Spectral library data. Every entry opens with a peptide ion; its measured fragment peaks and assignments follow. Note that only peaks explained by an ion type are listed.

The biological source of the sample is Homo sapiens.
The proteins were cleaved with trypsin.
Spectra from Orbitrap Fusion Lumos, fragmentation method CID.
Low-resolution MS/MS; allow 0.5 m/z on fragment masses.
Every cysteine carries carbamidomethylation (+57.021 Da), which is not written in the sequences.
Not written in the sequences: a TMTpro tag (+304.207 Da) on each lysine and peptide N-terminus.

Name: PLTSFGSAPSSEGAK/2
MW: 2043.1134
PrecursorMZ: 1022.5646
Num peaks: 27
451.39 178 y(1)
487.46 71 a(2)
515.38 159 b(2)
579.34 195 y(3)
616.46 107 b(3)
703.38 99 b(4)
708.35 67 y(4)
832.49 84 b(5)-H2O
850.47 130 b(5)
907.65 127 b(6)
976.48 96 b(7)-H2O
979.61 999 y(7)
994.45 247 b(7)
995.50 77 b(7) iso1
1013.59 328 prec-H2O++
1047.62 344 b(8)-H2O
1050.76 136 y(8)
1065.64 546 b(8)
1066.59 103 b(8) iso1
1137.55 100 y(9)
1194.73 316 y(10)
1341.76 159 y(11)
1428.72 171 y(12)
1429.75 95 y(12) iso1
1465.93 191 b(12)
1529.86 97 y(13)
1593.77 139 b(14)
Confidence: 0.99

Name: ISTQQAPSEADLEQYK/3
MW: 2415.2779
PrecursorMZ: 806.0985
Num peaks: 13
418.34 128 b(1)
451.39 999 y(1)
452.34 267 y(1) iso1
614.43 713 y(2)
615.45 324 y(2) iso1
716.98 140 b(11)++
742.52 702 y(3)
743.43 423 y(3) iso1
773.57 276 b(12)++
862.59 235 b(5)
871.37 226 y(4)
933.53 556 b(6)
983.33 212 b(15)++
Confidence: 0.99